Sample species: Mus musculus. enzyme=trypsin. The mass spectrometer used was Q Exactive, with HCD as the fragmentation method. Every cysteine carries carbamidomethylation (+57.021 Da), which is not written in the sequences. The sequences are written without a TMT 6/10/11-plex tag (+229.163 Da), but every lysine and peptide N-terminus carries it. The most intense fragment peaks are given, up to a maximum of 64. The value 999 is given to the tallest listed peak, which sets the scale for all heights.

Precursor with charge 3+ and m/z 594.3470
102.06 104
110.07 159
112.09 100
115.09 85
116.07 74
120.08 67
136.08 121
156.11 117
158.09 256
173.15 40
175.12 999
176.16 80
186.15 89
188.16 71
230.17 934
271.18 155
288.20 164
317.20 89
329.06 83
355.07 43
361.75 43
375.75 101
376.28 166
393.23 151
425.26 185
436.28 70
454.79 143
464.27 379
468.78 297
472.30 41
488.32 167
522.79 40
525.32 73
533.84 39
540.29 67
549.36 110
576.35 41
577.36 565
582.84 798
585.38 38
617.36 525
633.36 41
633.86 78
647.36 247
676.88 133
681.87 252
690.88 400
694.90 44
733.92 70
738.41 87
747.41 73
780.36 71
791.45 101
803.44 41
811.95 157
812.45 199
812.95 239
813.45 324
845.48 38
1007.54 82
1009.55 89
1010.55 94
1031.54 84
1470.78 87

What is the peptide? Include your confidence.
YKGELDESLLR 0.99

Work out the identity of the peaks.
102.06 [imm(E)], 112.09 [imm(R-NH3)], 136.08 [imm(Y)], 158.09 [y1-NH3], 175.12 [y1], 230.17 [intact tag], 271.18 [y2-NH3], 288.20 [y2], 375.75 [b2^2], 393.23 [b1], 468.78 [b4^2], 488.32 [y4], 525.32 [b5^2], 582.84 [b6^2], 617.36 [y5], 647.36 [b7^2], 681.87 [b8-H2O^2], 690.88 [b8^2], 694.90 [y10^2], 738.41 [b9-H2O^2], 747.41 [b9^2], 845.48 [y7], 1031.54 [y9]

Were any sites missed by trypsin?
1 left uncut: after K2.

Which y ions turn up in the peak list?
y1, y2, y4, y5, y7, y9 and y10.